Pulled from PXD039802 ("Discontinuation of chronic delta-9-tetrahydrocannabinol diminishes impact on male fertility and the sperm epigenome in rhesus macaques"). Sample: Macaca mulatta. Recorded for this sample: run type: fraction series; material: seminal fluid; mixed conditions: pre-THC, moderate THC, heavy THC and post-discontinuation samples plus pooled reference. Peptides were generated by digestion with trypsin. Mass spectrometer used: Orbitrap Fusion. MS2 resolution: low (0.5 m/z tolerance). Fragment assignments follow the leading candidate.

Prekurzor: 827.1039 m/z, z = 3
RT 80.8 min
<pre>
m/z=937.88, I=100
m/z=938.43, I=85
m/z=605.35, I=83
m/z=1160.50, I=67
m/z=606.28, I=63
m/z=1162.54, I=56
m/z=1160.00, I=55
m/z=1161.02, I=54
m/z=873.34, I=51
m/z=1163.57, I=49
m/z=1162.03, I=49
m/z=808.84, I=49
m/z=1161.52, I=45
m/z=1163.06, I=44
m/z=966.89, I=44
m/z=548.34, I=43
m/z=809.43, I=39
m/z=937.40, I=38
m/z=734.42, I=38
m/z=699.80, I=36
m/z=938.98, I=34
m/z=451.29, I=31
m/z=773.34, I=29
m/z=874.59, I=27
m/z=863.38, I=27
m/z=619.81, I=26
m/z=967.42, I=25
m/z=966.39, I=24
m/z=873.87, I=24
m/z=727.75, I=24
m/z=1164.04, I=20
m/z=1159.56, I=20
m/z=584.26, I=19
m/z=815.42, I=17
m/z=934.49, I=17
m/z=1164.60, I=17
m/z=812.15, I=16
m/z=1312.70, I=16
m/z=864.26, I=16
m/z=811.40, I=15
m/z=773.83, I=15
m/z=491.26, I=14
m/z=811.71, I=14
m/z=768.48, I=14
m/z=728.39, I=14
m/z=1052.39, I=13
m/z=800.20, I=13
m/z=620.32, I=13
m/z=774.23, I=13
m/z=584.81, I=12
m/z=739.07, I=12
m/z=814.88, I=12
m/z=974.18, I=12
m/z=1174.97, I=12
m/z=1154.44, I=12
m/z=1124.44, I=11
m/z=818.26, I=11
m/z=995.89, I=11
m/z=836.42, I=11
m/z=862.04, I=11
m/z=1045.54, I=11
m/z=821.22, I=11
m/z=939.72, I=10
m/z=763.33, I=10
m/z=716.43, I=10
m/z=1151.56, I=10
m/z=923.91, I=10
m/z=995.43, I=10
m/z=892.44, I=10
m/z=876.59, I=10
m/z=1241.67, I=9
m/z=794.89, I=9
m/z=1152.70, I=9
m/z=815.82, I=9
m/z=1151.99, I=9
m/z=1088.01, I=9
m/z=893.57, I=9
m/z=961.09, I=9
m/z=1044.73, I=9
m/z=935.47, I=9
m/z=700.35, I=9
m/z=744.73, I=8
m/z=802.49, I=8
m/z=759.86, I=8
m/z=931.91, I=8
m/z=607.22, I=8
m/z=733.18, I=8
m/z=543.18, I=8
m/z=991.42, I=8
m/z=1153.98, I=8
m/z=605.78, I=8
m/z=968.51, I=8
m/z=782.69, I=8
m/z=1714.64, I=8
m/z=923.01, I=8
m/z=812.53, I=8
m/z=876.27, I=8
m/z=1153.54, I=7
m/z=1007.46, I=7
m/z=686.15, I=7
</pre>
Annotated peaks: y_1 (451.29); y_2 (548.34); y_3 (605.35); y_4 (734.42); y_5 (863.38); y_6 (934.49); y_8 (1241.67); y_9 (1312.70); y_11^2 (937.40); y_13^2 (1052.39); b_2 (491.26); b_5^2 (584.26); b_6^2 (619.81); b_7^2 (699.80); b_8^2 (773.34); b_9^2 (808.84); b_10^2 (873.34); b_11^2 (938.43); b_12^2 (966.89); y_4-H2O (716.43); precursor-H2O^3 (821.22); y_5 iso1 (864.26); y_6 iso1 (935.47)
Assignment: (tmtpro)-ADDK(tmtpro)EAC(cam)FAEEGPK(tmtpro)
Chance of being right: 99%
Modified residues: a TMTpro tag on the N-terminus, a TMTpro tag on K4, carbamidomethylation on C7 and a TMTpro tag on K14
Elemental formula: C89[13C]21H174N20[15N]6O35S
Share of listed intensity explained: 33%
Bond coverage: 12 of 13
Order not fixed by the main ion series: K4-E5